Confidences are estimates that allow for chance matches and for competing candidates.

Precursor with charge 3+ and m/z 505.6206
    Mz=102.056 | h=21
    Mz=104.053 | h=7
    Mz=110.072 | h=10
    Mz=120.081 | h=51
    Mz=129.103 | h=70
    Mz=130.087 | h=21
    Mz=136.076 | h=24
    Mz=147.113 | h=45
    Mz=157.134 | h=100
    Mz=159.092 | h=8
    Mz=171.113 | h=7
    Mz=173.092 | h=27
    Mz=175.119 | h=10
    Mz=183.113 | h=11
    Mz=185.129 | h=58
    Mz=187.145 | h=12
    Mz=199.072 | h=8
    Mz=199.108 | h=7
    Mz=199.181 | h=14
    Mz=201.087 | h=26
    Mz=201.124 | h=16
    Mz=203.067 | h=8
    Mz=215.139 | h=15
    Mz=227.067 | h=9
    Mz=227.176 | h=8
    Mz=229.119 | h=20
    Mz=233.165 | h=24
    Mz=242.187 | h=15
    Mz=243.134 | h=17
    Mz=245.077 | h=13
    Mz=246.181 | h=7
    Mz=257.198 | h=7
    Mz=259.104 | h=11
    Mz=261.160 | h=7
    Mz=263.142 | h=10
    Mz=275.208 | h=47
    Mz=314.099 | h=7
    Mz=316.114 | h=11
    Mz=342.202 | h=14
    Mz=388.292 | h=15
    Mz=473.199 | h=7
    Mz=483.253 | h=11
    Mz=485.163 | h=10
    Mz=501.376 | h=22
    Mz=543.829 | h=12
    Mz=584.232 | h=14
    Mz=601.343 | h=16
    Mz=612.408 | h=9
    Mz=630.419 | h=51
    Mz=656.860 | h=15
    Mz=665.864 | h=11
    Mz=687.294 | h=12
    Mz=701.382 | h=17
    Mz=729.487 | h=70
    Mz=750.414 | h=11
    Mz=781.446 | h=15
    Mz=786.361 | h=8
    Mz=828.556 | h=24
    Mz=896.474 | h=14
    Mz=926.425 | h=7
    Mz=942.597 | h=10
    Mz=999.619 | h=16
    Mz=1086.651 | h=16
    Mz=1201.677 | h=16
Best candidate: LAEDSGNVVELIKK - firm, 99%
Formula: C66H115N17O23
Theoretical neutral mass: 1513.8352 Da
Mass error: +3.2 ppm
Explained intensity: 76%
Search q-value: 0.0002
Precursor neutral mass: 1513.840 Da
Order taken from the database: none
Assignments: imm(E) 102.06 | y1-H2O 129.10 | y1-NH3 130.09 | y1 147.11 | a2 157.13 | int(AE-CO) 173.09 | b2 185.13 | int(LI-CO) 199.18 | int(AE) 201.09 | int(VE-CO) 201.12 | int(DS) 203.07 | int(EL-CO) 215.14 | int(ED-H2O) 227.07 | int(LI) 227.18 | int(VE) 229.12 | int(IK) 242.19 | int(EL) 243.13 | int(ED) 245.08 | y2-H2O 257.20 | int(SGN) 259.10 | y2 275.21 | int(AED) 316.11 | int(VEL) 342.20 | y3 388.29 | y4 501.38 | y10^2 543.83 | y11^2 601.34 | y5-H2O 612.41 | y5 630.42 | y12-H2O^2 656.86 | y12^2 665.86 | b7 687.29 | y13^2 701.38 | y6 729.49 | b8 786.36 | y7 828.56 | y8 942.60 | y9 999.62 | y10 1086.65 | y11 1201.68

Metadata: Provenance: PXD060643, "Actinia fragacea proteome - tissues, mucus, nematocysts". The sample under study is from Actinia fragacea. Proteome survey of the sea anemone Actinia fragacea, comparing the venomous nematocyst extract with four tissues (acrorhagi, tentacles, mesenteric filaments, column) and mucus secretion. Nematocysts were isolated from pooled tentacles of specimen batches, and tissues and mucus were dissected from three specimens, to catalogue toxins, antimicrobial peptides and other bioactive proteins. Conditions of this sample: extract: SDT buffer protein extract, trypsin digest. Proteolysis was carried out with trypsin. Acquired on Q Exactive HF with HCD.